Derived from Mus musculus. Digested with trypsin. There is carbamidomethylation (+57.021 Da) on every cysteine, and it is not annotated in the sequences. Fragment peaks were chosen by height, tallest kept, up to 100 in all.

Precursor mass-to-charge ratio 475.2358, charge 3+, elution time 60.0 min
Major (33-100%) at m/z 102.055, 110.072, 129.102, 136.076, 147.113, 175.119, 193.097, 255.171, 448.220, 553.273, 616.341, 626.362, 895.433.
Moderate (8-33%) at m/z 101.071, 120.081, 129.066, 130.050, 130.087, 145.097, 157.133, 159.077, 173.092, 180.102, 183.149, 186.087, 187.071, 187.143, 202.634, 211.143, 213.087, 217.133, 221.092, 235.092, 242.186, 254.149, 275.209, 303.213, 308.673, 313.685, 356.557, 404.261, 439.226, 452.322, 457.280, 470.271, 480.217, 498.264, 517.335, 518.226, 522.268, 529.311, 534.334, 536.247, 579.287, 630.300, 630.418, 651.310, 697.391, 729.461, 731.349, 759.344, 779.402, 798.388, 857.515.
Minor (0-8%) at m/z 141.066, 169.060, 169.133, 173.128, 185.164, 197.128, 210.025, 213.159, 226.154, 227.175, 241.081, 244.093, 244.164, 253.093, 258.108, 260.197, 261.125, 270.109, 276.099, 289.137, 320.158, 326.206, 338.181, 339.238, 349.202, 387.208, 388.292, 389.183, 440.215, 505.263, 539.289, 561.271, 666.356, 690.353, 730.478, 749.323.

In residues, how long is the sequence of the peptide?
It contains 13 residues.

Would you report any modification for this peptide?
No modification to report.

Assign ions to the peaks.
mz,ion
101.071,a2
102.055,imm E
120.081,imm F
129.066,b2
129.102,y1-H2O
130.087,y1-NH3
147.113,y1
258.108,b3
275.209,y2
448.220,y7²⁺
522.268,y4
651.310,y5
798.388,y6
895.433,y7

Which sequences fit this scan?
AGEGTLPFESCKK [0.99]
Looks chimeric with: IM(ox)QEEGQPLKLPDTKR (4+), giving y1 175.119, b2 261.125, y2 303.213, b3 389.183, y3 404.261, b4 518.226, y5 616.341, y7 857.515